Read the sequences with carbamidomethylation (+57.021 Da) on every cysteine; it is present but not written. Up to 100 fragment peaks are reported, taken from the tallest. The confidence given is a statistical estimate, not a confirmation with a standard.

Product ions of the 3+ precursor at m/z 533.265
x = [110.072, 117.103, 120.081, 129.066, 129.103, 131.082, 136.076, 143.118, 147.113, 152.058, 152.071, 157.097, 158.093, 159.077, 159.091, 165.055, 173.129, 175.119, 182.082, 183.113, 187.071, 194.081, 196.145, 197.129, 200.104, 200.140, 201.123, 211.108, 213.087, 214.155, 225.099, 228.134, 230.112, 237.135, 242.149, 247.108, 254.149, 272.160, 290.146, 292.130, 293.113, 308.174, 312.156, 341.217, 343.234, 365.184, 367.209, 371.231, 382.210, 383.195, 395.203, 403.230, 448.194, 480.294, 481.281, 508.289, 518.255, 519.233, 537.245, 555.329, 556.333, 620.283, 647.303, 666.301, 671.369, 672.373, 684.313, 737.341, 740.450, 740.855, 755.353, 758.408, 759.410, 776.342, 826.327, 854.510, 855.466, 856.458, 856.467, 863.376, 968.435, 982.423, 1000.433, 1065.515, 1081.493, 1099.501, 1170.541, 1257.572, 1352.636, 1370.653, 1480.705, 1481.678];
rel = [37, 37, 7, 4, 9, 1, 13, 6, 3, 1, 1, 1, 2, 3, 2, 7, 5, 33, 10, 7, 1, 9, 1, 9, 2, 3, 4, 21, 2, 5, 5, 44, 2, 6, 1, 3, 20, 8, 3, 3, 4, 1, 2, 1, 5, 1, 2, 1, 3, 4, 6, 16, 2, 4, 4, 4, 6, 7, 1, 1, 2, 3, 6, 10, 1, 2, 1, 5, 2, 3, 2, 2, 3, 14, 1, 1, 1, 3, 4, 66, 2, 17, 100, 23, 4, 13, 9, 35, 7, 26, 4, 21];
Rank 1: VQISAVHSEEDIDR (very strong, 99%)
Elemental formula: C66H108N20O26; Monoisotopic mass: 1596.7744 Da; Intensity explained: 71%; Backbone bonds with an ion: 12 of 13; From protein: 2-amino-3-ketobutyrate coenzyme A ligase, mitochondrial (Gcat, O88986); Protein positions: 387-400; Residues whose order the peaks leave open: V1-Q2
Fragment annotation: 175.119: y1 | 290.146: y2 | 403.230: y3 | 518.255: y4 | 647.303: y5 | 776.342: y6 | 863.376: y7 | 1000.433: y8 | 1099.501: y9 | 1170.541: y10 | 1257.572: y11 | 1370.653: y12 | 228.134: b2 | 341.217: b3 | 158.093: y1-17 | 982.423: y8-18 | 1081.493: y9-18 | 620.283: y11-18^2 | 1352.636: y12-18 | 1480.705: y13-18 | 1481.678: y13-17 | 740.855: y13-18^2 | 211.108: b2-17 | 481.281: b5-18 | 200.140: a2 | 131.082: internal-SA-28 | 159.077: internal-SA | 173.129: internal-IS-28 | 183.113: internal-IS-18 | 201.123: internal-IS | 214.155: internal-QI-28 | 225.099: internal-HS | 237.135: internal-VH | 242.149: internal-QI | 254.149: internal-ISA-18 | 272.160: internal-ISA | 308.174: internal-AVH | 371.231: internal-ISAV | 395.203: internal-SAVH | 110.072: immonium H

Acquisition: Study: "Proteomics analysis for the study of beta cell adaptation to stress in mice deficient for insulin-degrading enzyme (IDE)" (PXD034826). Sample: Mus musculus. The sample: strain: NOD; material: pancreatic islets. Proteins were cut into peptides with trypsin. Spectra were acquired on timsTOF. Processing: isotope clusters collapsed and converted to charge 1; other peaks left as measured.